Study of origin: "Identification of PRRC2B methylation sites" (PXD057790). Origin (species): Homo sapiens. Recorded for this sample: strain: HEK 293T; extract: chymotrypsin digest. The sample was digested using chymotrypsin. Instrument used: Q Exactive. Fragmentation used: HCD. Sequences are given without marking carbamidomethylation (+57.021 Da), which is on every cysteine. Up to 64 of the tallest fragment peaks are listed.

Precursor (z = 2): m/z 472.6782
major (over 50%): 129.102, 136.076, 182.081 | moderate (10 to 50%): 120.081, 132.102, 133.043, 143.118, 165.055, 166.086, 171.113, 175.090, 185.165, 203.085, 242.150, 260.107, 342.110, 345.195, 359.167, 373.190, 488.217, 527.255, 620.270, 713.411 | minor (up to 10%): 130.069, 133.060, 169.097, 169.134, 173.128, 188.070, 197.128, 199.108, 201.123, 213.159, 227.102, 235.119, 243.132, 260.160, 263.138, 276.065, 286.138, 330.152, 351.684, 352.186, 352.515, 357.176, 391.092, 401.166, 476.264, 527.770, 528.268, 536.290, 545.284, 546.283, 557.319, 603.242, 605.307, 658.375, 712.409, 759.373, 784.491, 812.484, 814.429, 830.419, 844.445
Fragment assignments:
182.081  y1 +Y
342.110  y2 +C
203.085  b2 +MA
260.107  b3 +G
373.190  b4 +I
488.217  b5 +D
603.242  b6 +D
175.090  a2
345.195  a4
242.150  int AGI
286.138  int GID
357.176  int AGID
391.092  int DDC
401.166  int GIDD
133.043  immonium C(cam)
136.076  immonium Y
Proposed sequence: MAGIDDCY - 99%
Mods: only the fixed ones
Theoretical neutral mass: 943.3416 Da
Precursor mass error: +0.3 ppm
Share of listed intensity explained: 42%
Bond coverage: 6 of 7
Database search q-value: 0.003
Source protein: Small ribosomal subunit protein uS5 (RPS2, P15880)
Residues: 216-223
Residues whose order the peaks leave open: M1-A2